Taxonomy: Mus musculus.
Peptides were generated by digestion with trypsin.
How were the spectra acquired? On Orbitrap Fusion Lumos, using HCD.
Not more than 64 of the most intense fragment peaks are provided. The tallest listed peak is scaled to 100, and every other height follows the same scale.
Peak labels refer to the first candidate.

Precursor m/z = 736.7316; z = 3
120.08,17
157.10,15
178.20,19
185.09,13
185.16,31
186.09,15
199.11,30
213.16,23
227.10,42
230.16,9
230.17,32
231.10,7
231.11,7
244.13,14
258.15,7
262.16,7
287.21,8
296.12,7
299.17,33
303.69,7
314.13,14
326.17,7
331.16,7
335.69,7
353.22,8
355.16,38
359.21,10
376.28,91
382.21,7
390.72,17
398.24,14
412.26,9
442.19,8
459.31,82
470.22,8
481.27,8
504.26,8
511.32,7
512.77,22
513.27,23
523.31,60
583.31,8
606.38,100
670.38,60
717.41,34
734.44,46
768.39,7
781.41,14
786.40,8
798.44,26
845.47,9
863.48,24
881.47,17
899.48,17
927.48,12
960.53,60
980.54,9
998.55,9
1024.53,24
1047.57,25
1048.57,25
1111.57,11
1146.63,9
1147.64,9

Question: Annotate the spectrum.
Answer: 120.08 is F immonium; 185.16 is a2; 213.16 is b2; 230.16 is y2-CH4SO²⁺; 230.17 is intact tag; 258.15 is int. TGV; 262.16 is y2²⁺; 296.12 is int. SPE-H2O; 299.17 is int. LGQ; 303.69 is y3-CH4SO²⁺; 314.13 is int. SPE; 335.69 is y3²⁺; 355.16 is int. PEQ; 376.28 is y1; 398.24 is b4; 412.26 is int. LGQL; 442.19 is int. SPEQ; 459.31 is y2-CH4SO; 504.26 is y6-NH3²⁺; 511.32 is b5; 512.77 is y6²⁺; 513.27 is y6²⁺ 13C; 523.31 is y2; 606.38 is y3-CH4SO; 670.38 is y3; 734.44 is y4-CH4SO; 781.41 is y4-NH3; 798.44 is y4; 863.48 is y5-CH4SO; 881.47 is b9-H2O; 899.48 is b9; 927.48 is y5; 960.53 is y6-CH4SO; 980.54 is b10-H2O; 998.55 is b10; 1024.53 is y6; 1047.57 is y7-CH4SO; 1048.57 is y7-CH4SO 13C; 1111.57 is y7; 1146.63 is y8-CH4SO; 1147.64 is y8-CH4SO 13C

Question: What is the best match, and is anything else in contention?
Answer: VLGQLTETGVVSPEQFM(ox)K(tmt)
Chance of being right: 0.99
Other contenders: none

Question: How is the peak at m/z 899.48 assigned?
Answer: The peak at m/z 899.48 is the ion b9, which here means the first 9 residues (VLGQLTETG), charge 1+.